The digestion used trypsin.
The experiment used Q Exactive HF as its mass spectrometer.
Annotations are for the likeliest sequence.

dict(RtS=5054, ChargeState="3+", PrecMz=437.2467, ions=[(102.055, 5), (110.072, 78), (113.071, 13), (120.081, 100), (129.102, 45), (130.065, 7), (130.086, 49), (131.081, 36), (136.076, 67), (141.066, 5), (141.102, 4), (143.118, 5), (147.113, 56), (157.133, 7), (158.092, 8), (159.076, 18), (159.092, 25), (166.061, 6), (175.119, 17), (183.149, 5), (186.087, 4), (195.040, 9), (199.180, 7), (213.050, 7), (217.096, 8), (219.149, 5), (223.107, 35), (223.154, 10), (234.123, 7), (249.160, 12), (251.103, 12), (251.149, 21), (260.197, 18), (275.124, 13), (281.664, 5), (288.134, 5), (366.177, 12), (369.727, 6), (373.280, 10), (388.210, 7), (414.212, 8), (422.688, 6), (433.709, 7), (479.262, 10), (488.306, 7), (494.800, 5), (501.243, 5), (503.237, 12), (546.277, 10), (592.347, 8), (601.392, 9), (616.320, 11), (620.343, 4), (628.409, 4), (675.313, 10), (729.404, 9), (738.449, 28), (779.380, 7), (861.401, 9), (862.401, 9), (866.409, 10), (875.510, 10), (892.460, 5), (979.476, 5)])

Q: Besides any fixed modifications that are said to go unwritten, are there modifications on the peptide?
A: No, there is none to report.

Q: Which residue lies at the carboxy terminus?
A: Lysine, symbol K.

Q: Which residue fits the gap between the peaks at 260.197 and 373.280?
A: Taking the difference yields 113.083, in agreement with leucine or isoleucine (L/I), residue mass 113.084.

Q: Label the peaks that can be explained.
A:
y1 147.11
y2 260.20
y3 373.28
y4 488.31
y5 601.39
y6 738.45
y6++ 369.73
y7 875.51
y8++ 494.80
b2 159.08
y1-H2O 129.10
y1-NH3 130.09
b2-H2O 141.07
a2 131.08
internal SY-CO 223.11
internal LH-CO 223.15
internal SY 251.10
internal LH 251.15
internal HH 275.12
internal HLD 366.18
internal LHH 388.21
internal YLH 414.21
internal HLDL 479.26
internal SYLH 501.24
internal HHLD 503.24
H immonium 110.07
Y immonium 136.08

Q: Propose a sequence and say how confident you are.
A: ASYLHHLDLLK (almost certain, 99%)

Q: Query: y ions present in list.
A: y1, y2, y3, y4, y5, y6, y7 and y8.

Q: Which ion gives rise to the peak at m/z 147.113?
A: m/z: 147.113 | Ion: y1 | Description: the last residue (K), charge 1+